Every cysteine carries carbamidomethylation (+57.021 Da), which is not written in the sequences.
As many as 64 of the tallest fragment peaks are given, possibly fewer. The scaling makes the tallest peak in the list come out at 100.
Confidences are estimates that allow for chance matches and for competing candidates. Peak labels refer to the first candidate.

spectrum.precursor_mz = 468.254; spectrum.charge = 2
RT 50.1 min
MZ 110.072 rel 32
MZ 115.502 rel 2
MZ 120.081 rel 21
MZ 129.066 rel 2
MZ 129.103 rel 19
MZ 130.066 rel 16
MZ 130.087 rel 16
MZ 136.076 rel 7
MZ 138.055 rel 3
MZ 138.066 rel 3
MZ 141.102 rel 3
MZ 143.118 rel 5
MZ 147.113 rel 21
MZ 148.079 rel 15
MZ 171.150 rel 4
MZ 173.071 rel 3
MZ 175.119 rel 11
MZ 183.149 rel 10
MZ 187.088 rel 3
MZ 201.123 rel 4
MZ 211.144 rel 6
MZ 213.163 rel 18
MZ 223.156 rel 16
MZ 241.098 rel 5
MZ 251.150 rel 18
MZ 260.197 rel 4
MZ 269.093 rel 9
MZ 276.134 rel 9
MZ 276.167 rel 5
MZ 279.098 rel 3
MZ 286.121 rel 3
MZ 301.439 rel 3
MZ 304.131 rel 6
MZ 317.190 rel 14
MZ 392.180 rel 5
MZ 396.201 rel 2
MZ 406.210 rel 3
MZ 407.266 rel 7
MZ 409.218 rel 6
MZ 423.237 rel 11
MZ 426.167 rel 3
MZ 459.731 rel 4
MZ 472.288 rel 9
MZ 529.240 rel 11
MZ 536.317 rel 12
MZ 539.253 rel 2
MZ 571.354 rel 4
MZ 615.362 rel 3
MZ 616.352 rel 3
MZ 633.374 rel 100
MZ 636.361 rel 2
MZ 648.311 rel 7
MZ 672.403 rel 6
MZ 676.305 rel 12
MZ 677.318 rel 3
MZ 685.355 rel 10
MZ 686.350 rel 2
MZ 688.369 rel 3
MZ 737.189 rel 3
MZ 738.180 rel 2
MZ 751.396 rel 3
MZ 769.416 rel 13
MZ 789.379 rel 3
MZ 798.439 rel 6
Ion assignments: 147.11 is y_1 +K, 260.20 is y_2 +L, 407.27 is y_3 +F, 685.36 is y_5 +YD, 798.44 is y_6 +L, 251.15 is b_2 +HL, 529.24 is b_4 +YD, 676.31 is b_5 +F, 129.10 is y_1-H2O, 130.09 is y_1-NH3, 396.20 is b_3-H2O, 223.16 is a_2, 648.31 is a_5, 392.18 is int(LYD), 426.17 is int(YDF), 539.25 is int(LYDF), 110.07 is imm. H, 120.08 is imm. F, 136.08 is imm. Y
Suggested sequence: HLYDFLK
P(correct): 99%
Mods: none | Theoretical neutral mass: 934.4913 Da | Share of listed intensity explained: 38% | Bonds covered: 5 of 6 | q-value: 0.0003 | Precursor neutral mass: 934.493 Da | Residues whose order the peaks leave open: Y3-D4

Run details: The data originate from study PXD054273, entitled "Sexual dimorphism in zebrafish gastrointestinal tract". Organism: Danio rerio. Recorded for this sample: material: gastrointestinal tract. Proteins were digested with trypsin. Instrument: Q Exactive HF; fragmentation: HCD.